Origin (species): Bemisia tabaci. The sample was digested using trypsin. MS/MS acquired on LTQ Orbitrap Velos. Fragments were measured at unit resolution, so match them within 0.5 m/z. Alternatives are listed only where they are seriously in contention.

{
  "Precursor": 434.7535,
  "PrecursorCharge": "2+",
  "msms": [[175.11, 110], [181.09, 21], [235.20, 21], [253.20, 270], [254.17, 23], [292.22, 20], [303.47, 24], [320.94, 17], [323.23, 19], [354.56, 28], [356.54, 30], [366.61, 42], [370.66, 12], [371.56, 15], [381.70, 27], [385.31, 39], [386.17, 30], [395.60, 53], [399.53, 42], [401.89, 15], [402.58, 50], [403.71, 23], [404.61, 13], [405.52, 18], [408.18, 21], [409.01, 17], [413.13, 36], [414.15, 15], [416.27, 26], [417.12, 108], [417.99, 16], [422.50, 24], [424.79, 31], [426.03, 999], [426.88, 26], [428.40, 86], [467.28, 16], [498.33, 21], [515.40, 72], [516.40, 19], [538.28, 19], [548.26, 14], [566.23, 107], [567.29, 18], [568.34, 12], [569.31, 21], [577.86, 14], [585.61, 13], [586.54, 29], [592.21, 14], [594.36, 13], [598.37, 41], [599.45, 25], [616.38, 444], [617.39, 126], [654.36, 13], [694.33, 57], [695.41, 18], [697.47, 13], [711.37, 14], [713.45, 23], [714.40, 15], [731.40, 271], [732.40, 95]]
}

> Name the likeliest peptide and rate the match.
HDTLVKR
ID confidence: confident

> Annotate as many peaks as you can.
175.11 (y1), 235.20 (b2-18), 253.20 (b2), 385.31 (y3-17), 426.03 (parent-18^2), 498.33 (y4-17), 515.40 (y4), 516.40 (y4+i), 566.23 (b5), 567.29 (b5+i), 598.37 (y5-18), 616.38 (y5), 617.39 (y5+i), 694.33 (b6), 695.41 (b6+i), 713.45 (y6-18), 731.40 (y6), 732.40 (y6+i)